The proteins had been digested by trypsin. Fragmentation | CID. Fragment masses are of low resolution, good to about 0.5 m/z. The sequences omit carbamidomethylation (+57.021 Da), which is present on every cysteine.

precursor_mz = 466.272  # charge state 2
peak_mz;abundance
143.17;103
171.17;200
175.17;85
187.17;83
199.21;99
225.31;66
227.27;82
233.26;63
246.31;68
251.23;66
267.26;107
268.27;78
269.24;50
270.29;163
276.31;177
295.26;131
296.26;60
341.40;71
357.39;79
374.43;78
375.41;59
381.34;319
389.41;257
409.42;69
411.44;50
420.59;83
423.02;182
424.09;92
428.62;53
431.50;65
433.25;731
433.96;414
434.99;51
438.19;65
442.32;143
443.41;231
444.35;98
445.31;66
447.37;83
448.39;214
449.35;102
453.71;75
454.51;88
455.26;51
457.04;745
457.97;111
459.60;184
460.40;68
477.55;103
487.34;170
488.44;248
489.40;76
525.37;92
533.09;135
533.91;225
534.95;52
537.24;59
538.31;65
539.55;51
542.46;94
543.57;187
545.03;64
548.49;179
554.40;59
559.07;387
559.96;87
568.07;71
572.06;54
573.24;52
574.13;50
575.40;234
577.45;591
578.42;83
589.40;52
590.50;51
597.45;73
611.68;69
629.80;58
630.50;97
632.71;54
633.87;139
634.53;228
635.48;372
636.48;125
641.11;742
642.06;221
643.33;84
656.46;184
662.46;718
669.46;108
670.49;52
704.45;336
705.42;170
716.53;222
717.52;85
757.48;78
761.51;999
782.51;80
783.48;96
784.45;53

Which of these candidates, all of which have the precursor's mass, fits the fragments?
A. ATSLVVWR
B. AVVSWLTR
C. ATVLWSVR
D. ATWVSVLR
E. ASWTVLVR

Which one? B, AVVSWLTR. b and y ions that find a matching peak: 4 for A, 13 for B, 2 for C, 5 for D and 3 for E.

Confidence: 0.99
Identified fragments:
175.17 y1 +R
276.31 y2 +T
389.41 y3 +L
575.40 y4 +W
662.46 y5 +S
761.51 y6 +V
381.34 y6++
171.17 b2 +AV
270.29 b3 +V
357.39 b4 +S
656.46 b6 +WL
757.48 b7 +T
525.37 b5-H2O
143.17 a2
457.04 precursor-H2O++